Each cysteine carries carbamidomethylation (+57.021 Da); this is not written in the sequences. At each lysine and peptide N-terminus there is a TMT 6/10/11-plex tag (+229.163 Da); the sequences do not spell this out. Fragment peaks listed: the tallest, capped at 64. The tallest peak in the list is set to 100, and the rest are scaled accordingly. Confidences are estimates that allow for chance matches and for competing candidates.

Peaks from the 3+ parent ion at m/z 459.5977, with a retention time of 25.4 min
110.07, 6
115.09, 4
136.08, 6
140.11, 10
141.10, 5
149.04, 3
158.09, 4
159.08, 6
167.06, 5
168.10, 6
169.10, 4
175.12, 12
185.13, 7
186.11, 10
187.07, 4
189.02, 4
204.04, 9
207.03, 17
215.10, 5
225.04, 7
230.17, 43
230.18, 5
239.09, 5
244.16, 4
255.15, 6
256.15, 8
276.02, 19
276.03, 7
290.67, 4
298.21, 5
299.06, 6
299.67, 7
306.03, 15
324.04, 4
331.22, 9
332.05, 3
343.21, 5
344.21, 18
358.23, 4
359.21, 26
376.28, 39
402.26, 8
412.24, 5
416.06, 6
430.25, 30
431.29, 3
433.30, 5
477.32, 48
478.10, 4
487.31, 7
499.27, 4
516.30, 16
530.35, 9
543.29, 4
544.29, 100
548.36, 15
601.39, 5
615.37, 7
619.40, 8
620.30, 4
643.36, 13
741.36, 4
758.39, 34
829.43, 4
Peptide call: EANVDAATK, 0.99
Formula: C53[13C]8H103N13[15N]2O20; Theoretical neutral mass: 1375.7713 Da; Precursor error: -0.0 ppm; Matched intensity: 61%; Protein match: Ankyrin-3 (ANK3, Q12955); Residues: 97-105; Neutral mass: 1375.771 Da; Order not fixed by the main ion series: none
Annotated peaks:
159.08: internal DA-CO
187.07: internal DA
215.10: internal VD
230.17: intact tag
331.22: a1
359.21: b1
376.28: y1
402.26: a2
412.24: b2-H2O
430.25: b2
477.32: y2
516.30: a3
530.35: y3-H2O
544.29: b3
548.36: y3
601.39: y4-H2O
615.37: a4
619.40: y4
643.36: b4
741.36: b5-NH3
758.39: b5
829.43: b6

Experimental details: Source species: Homo sapiens. Sample conditions: run type: fraction series; material: cells; fraction: 2. Enzymatic digestion was performed using trypsin. Fragmentation by HCD; spectra measured on Q Exactive HF.